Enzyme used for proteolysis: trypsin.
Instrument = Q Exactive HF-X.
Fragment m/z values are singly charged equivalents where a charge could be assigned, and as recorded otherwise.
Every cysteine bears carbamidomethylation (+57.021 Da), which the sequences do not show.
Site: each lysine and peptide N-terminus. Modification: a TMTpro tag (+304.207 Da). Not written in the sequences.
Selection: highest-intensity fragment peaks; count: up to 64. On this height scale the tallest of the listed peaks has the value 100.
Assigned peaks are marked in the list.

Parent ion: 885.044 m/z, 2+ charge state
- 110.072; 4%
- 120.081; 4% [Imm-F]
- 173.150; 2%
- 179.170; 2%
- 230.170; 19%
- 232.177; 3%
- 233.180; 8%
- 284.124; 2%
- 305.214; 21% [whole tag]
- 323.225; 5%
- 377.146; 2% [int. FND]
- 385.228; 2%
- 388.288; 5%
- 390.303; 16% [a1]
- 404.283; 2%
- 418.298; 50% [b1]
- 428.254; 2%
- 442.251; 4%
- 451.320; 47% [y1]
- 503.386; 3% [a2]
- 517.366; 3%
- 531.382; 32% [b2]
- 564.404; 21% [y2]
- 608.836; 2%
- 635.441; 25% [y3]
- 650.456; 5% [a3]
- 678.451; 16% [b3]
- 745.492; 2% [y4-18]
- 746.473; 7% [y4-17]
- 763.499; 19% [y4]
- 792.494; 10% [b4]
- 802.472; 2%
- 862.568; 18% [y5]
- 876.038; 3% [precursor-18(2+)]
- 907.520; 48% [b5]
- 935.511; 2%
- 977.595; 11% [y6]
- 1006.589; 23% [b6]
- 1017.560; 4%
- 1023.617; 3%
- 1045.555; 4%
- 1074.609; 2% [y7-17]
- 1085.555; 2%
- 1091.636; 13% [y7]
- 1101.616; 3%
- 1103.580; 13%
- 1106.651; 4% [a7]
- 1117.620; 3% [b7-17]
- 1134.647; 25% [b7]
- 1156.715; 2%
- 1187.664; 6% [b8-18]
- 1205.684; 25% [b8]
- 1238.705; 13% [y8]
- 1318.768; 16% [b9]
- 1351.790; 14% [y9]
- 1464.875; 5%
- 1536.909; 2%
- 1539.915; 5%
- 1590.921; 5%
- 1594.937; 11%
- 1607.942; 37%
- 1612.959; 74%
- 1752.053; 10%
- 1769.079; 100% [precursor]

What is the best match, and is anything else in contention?
LLFNDVQALK [almost certain, 99%]

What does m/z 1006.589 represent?
Identity of m/z 1006.589: b6 - the first 6 residues (LLFNDV), charge 1+.